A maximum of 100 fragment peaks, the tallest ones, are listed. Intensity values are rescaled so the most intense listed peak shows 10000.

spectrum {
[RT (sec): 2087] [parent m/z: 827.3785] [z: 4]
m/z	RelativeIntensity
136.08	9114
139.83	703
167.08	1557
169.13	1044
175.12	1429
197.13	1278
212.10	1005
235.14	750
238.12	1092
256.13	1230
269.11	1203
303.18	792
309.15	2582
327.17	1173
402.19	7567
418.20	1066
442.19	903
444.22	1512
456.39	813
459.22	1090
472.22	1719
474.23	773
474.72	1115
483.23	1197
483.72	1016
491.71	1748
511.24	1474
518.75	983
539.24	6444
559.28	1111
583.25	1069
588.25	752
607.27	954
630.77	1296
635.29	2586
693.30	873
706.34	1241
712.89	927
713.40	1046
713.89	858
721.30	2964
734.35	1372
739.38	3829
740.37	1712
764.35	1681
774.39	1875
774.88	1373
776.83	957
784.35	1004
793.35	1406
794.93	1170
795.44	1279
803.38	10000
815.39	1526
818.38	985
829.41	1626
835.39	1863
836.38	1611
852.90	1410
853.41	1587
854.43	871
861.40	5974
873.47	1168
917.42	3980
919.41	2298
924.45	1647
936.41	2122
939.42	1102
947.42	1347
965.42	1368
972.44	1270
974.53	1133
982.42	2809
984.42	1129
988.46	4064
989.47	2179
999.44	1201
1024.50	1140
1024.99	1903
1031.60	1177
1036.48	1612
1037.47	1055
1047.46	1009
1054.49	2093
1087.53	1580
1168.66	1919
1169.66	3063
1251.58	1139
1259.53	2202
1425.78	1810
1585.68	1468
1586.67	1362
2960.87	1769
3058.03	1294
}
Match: MHGNVPGAAM(ox)YNPTQPGPGYYVANPM(ox)QQQR
Confidence: secure, 99%
Elemental formula: C142H212N42O44S3 | Cleavages seen: 15 of 29 | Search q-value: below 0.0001 | Stretches of unproven order: M1-H2, G3-V5, P6-A8, Y11-N12, P13-Q15, P16-G19, P25-M26
Interpreted peaks: 803.38 [y6] | 136.08 [immonium Y] | 402.19 [y6++] | 539.24 [b5] | 861.40 [y15++] | 988.46 [y8] | 917.42 [y7] | 739.38 [y6-CH4SO] | 982.42 [b10] | 309.15 [PGPG internal] | 1259.53 [b12] | 835.39 [b9] | 491.71 [b10++] | 472.22 [PGPGY internal] | 764.35 [b8] | 829.41 [y15-CH4SO++] | 1087.53 [y9] | 511.24 [a5] | 1585.68 [b15] | 175.12 [y1] | 852.90 [y15-NH3++] | 793.35 [b15++] | 947.42 [b19++] | 197.13 [VP internal] | 269.11 [b2] | 327.17 [PTQ internal] | 1024.50 [y18++] | 559.28 [y4] | 459.22 [y7++] | 418.20 [b9++] | 169.13 [VP-CO internal] | 303.18 [y2]

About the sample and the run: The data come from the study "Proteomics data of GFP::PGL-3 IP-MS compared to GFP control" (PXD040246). The sample comes from Caenorhabditis elegans. Experimental condition: material: embryos; treatment: heat stress (26 °C); extract: GFP-Trap immunoprecipitation. Peptides were generated by digestion with trypsin. MS/MS on Orbitrap Exploris 480, fragmentation by HCD.